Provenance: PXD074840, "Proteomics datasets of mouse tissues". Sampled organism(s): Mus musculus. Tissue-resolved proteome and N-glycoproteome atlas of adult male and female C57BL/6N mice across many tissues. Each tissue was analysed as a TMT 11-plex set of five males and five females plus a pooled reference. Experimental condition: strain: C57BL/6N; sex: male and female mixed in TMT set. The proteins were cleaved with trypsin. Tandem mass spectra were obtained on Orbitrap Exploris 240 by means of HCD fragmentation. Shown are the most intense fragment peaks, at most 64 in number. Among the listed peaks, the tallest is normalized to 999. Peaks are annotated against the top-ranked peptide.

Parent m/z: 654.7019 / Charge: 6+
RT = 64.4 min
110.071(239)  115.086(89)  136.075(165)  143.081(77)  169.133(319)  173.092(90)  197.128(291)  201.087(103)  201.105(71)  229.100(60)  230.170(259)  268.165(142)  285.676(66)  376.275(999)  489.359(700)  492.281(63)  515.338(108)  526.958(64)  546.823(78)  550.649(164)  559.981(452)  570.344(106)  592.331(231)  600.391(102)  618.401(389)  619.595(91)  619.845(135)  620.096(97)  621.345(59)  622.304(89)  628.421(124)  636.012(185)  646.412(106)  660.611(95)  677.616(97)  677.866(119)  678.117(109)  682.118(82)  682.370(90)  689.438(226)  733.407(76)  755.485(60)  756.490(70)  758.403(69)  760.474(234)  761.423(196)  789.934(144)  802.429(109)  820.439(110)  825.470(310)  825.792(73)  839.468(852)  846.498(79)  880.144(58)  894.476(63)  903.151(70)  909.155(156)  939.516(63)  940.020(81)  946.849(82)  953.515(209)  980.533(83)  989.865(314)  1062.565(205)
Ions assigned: {"110.07": "immonium H", "115.09": "internal-AA-CO", "136.08": "immonium Y", "143.08": "internal-AA", "169.13": "internal-VP-CO", "173.09": "internal-AE-CO", "197.13": "internal-VP", "201.09": "internal-AE", "201.11": "internal-PM-CO", "229.10": "internal-PM", "230.17": "tag ion", "268.17": "internal-PVA", "376.28": "y1", "489.36": "y2", "492.28": "b7++", "515.34": "b3", "526.96": "b13+++", "559.98": "b14+++", "570.34": "internal-PDK(tmt)", "592.33": "b15+++", "600.39": "y3-H2O", "618.40": "y3", "628.42": "b4", "636.01": "b16+++", "689.44": "y4", "733.41": "internal-PDK(tmt)Y", "760.47": "y5", "761.42": "b12++", "789.93": "b13++", "820.44": "internal-PDK(tmt)YS", "825.79": "b19+++", "839.47": "b14++", "846.50": "b6", "880.14": "b20+++", "909.16": "b21+++", "946.85": "b22+++", "953.52": "b16++", "989.87": "b23+++"}
Candidates, best first:
1) (tmt)-SVVLMSHLGRPDGVPMPDK(tmt)YSLEPVAAELK(tmt) 99%
PTMs: a TMT 6/10/11-plex tag on the N-terminus, a TMT 6/10/11-plex tag on K19 and a TMT 6/10/11-plex tag on K30
Molecular formula: C168[13C]12H295N40[15N]3O49S2
Theoretical neutral mass: 3922.1669 Da
Error: +0.2 ppm
Matched intensity: 76%
Cleavages seen: 19 of 29
Order not fixed by the main ion series: S1-V3, M5-S6, L8-D12, P17-K19, P24-V25